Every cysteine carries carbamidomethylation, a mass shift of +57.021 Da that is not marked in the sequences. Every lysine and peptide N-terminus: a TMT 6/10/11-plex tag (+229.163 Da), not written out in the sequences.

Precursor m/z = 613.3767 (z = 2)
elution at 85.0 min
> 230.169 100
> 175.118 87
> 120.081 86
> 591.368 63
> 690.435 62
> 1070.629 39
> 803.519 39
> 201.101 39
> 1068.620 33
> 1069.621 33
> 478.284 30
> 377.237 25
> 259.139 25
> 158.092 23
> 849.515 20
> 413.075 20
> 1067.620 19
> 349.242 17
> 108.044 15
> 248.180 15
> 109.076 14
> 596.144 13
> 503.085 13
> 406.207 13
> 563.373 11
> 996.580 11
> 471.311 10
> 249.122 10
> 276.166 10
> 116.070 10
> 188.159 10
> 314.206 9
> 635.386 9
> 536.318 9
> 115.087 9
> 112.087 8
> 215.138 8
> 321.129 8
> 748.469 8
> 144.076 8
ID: FTIVLFTR [99%]
PTMs: only the fixed ones
Chemical formula: C57[13C]4H97N12[15N]O13
Theoretical neutral mass: 1224.7433 Da
Precursor error: -3.7 ppm
Intensity explained: 68%
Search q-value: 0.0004
Organism: Mus musculus
Precursor neutral mass: 1224.739 Da
Residues the ladder does not order: none
Explained peaks: Imm-R-NH3 at 112.09 | Imm-F at 120.08 | y1-NH3 at 158.09 | y1 at 175.12 | int TI at 215.14 | cleaved tag at 230.17 | int FT at 249.12 | y2-NH3 at 259.14 | y2 at 276.17 | int TIV at 314.21 | a1 at 349.24 | b1 at 377.24 | y3-NH3 at 406.21 | b2 at 478.28 | y4 at 536.32 | a3 at 563.37 | b3 at 591.37 | y5 at 635.39 | b4 at 690.44 | y6 at 748.47 | b5 at 803.52 | y7 at 849.52

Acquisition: In terms of species, the sample is from Mus musculus. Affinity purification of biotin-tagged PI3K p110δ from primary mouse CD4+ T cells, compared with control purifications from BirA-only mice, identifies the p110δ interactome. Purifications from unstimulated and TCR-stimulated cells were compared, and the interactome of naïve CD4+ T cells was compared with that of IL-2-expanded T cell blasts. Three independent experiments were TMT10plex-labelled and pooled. Sample conditions: material: CD4+ T cell blasts; extract: streptavidin affinity purification; mixed: p110δ-AviTag vs control pull-down, unstimulated vs TCR-stimulated. Protein digestion was performed with trypsin. Mass spectrometer Q Exactive Plus, fragmentation HCD.